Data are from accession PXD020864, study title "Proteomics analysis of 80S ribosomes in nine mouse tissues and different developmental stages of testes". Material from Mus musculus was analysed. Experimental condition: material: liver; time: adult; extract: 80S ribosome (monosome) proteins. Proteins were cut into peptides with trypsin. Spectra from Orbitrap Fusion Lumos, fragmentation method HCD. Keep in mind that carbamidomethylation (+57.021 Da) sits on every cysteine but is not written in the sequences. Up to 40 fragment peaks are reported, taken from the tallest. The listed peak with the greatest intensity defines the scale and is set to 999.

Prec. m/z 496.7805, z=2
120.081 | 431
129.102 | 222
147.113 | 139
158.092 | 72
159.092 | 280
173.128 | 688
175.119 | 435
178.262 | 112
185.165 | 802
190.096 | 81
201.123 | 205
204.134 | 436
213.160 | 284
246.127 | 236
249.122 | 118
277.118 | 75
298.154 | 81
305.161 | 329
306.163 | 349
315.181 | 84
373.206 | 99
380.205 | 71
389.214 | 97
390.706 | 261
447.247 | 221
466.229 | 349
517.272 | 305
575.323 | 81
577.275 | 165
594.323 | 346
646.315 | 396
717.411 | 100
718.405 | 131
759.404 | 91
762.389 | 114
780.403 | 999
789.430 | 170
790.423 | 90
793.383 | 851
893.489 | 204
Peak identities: 147.113 y1 +K; 204.134 y2 +G; 466.229 y4 +FD; 594.323 y5 +K; 780.403 y6 +W; 390.706 y6^2; 893.489 y7 +L; 447.247 y7^2; 213.160 b2 +VL; 789.430 b6; 129.102 y1-H2O; 762.389 y6-H2O; 185.165 a2; 315.181 internal WK; 577.275 internal WKFD; 120.081 imm(F); 159.092 imm(W)
Possible sequences:
1. VLWKFDGK (confidence 0.99)
Modified residues: none | Formula: C49H73N11O11 | Calculated monoisotopic mass: 991.5491 Da | Explained intensity: 52% | Bond coverage: 6 of 7 | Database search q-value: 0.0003 | Precursor neutral mass: 991.546 Da | Order taken from the database: F5-D6